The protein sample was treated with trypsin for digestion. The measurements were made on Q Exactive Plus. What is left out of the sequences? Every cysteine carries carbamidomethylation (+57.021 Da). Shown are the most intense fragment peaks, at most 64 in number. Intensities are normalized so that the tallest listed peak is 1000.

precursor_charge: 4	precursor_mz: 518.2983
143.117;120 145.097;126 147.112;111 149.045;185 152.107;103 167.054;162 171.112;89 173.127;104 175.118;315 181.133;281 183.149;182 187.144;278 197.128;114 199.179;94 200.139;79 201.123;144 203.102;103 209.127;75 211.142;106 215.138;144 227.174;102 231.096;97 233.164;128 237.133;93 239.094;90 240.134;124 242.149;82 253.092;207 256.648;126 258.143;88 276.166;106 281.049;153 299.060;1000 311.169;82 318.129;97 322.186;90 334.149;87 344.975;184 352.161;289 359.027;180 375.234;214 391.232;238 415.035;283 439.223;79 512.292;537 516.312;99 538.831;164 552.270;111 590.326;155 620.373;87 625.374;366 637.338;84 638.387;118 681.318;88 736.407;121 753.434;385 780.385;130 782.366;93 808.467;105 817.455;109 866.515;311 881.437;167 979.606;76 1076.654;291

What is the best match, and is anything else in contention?
LTESIVHDVPILQIHSIR
Certainty: very high

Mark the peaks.
512.292 = y4, 753.434 = y6, 625.374 = y5, 175.118 = y1, 866.515 = y7, 1076.654 = y9, 352.161 = internal VHD, 187.144 = a2, 375.234 = y3, 538.831 = y9 2+, 215.138 = b2, 256.648 = y4 2+, 736.407 = y6-NH3, 197.128 = b2-H2O, 318.129 = internal TES, 439.223 = b8-H2O 2+, 979.606 = y8, 209.127 = y5 3+

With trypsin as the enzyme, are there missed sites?
No missed cleavages.

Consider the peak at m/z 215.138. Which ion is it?
m/z 215.138 is b2: the first 2 residues (LT), charge 1+.